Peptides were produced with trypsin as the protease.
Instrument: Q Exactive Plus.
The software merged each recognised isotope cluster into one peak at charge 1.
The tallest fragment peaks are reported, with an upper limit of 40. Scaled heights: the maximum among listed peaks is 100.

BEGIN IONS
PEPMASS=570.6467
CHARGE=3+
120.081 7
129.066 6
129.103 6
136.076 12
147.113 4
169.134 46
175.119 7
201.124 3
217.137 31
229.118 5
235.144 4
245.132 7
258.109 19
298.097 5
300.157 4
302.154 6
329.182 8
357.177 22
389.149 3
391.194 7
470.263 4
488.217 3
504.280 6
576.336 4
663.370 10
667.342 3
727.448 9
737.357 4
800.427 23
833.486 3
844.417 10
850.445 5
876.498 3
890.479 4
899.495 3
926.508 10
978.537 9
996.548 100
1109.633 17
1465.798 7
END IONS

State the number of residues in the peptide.
The peptide is 17 residues long.

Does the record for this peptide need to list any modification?
The answer is no.

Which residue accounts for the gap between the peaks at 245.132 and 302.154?
Gap 57.022: glycine (G), residue mass 57.021.

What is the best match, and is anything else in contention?
LMGAEVIPVHSGSATLK, almost certain, 99%

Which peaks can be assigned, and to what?
129.066 is internal GA, 129.103 is y1-H2O, 147.113 is y1, 201.124 is internal EV-CO, 217.137 is a2, 229.118 is internal EV, 245.132 is b2, 258.109 is internal GAE, 300.157 is internal AEV, 302.154 is b3, 357.177 is internal GAEV, 389.149 is internal MGAE, 470.263 is y14^3, 576.336 is y6, 663.370 is y7, 800.427 is y8, 899.495 is y9, 978.537 is y10-H2O, 996.548 is y10, 1109.633 is y11, 1465.798 is y15